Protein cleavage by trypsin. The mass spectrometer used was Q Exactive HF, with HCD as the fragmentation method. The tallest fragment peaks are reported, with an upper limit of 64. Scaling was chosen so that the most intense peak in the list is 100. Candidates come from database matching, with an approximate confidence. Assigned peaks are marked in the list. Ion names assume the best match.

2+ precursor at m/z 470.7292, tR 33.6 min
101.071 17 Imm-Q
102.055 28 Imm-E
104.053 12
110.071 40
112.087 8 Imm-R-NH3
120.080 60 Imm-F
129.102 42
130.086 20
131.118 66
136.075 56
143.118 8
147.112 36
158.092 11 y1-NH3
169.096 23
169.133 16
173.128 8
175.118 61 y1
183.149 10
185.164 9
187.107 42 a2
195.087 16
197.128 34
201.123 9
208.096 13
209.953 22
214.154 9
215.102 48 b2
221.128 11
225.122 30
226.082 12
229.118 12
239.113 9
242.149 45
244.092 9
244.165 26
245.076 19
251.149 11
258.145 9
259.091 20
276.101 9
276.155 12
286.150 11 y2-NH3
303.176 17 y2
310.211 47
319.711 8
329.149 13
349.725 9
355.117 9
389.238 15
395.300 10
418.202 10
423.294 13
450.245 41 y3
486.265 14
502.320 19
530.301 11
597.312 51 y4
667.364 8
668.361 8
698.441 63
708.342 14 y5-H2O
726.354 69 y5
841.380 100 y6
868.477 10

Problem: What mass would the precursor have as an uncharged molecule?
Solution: 939.444 Da, calculated as (m/z − 1.00728) × 2.

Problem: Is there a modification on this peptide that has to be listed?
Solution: Nope.

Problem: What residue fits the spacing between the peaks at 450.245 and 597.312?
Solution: The gap comes to 147.067. The residue that fits is phenylalanine (F), residue mass 147.068.

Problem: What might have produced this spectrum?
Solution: VDEFFQR
Assignment confidence: 99%
Other candidates: nothing close